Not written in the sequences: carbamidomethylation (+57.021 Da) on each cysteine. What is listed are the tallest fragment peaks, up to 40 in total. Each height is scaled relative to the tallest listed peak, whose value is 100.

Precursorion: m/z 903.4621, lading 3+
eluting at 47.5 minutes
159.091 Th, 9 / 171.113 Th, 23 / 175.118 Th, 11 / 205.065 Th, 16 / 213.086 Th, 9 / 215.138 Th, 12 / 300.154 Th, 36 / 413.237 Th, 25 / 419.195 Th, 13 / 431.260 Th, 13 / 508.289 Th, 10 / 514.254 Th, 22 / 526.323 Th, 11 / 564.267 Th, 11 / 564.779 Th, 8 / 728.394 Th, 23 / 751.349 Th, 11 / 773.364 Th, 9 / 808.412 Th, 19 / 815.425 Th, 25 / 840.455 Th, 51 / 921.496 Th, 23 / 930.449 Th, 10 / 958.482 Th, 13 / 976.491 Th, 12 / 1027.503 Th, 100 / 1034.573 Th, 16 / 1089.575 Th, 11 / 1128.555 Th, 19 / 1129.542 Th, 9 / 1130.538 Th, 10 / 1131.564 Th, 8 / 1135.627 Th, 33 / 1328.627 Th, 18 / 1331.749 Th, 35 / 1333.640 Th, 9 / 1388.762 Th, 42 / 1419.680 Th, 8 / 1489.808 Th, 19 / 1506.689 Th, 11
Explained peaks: y4 (431.260), y7 (728.394), y8 (815.425), y9 (930.449), y10 (1027.503), y10(2+) (514.254), y11 (1128.555), y11(2+) (564.779), y14 (1419.680), y15 (1506.689), b2 (171.113), b3 (300.154), b4 (413.237), b5 (526.323), b9 (976.491), b10 (1089.575), b9-H2O (958.482), PD internal (213.086)
Best hit: AVELLYDTALISSGFTPDSPAELGNK
Estimated confidence: high
Competing matches: nothing close
Modified residues: none | Theoretical neutral mass: 2707.3592 Da
Apparently also in the isolation window: GM(ox)LTGPVTILNWSFVR (2+), giving y1 (175.118), b2 (205.065), b4 (419.195), y4 (508.289), y6 (808.412), y7 (921.496), y8 (1034.573), y9 (1135.627), y11 (1331.749), y12 (1388.762), y13 (1489.808)

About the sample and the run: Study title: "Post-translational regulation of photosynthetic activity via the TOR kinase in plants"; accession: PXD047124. Species of origin: Nicotiana benthamiana. Conditions of this sample: material: leaf; treatment: biotin labelling; time: 2 h; extract: streptavidin enrichment of biotinylated proteins. The peptides result from digestion with trypsin. Instrument: Q Exactive; fragmentation: HCD.